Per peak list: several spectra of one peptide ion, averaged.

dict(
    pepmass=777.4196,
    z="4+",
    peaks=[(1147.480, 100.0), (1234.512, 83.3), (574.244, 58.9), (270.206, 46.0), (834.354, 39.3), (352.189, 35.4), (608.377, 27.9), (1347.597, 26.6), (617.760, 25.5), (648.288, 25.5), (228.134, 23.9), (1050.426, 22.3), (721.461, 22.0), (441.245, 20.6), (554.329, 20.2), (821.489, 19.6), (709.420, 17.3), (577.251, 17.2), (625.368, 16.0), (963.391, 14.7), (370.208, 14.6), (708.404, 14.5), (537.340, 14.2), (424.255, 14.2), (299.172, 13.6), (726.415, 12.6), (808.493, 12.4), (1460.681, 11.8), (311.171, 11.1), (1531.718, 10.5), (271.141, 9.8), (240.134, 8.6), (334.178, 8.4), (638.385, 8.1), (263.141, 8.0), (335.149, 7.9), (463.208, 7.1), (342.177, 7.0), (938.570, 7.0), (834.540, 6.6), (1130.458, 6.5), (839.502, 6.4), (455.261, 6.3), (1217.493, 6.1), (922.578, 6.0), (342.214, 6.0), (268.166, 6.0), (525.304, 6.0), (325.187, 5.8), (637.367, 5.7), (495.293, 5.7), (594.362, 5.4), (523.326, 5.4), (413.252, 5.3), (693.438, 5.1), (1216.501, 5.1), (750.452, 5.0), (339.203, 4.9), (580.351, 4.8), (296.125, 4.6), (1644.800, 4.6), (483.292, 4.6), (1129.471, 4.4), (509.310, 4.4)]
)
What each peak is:
228.13  b3
240.13  int PAA
299.17  b4
311.17  int PAAA
335.15  y2
342.21  a5
370.21  b5
413.25  a6
424.26  int PAAAL
441.25  b6
463.21  y3
537.34  int PAAALL
554.33  b7
574.24  y10^2+
577.25  y4
617.76  y11^2+
625.37  b8
648.29  y5
708.40  b9-H2O
726.42  b9
821.49  b10-H2O
834.35  y7
839.50  b10
938.57  b11
963.39  y8
1050.43  y9
1129.47  y10-H2O
1130.46  y10-NH3
1147.48  y10
1216.50  y11-H2O
1217.49  y11-NH3
1234.51  y11
1347.60  y12
1460.68  y13
1531.72  y14
1644.80  y15
Leading candidate: GAVAAALATLVTPAAALLALISPSEGEANQC[Carbamidomethyl]R
Chance of being right: 99%
Mods: carbamidomethylation on C31
Monoisotopic mass: 3105.6492 Da
Matched intensity: 71%
Bonds covered: 22 of 31
Taxon: Escherichia coli
Residues whose order the peaks leave open: G1-V3, T12-L17, G26-E27, C31-R32

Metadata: Derived from Escherichia coli. Precursors were fragmented using HCD.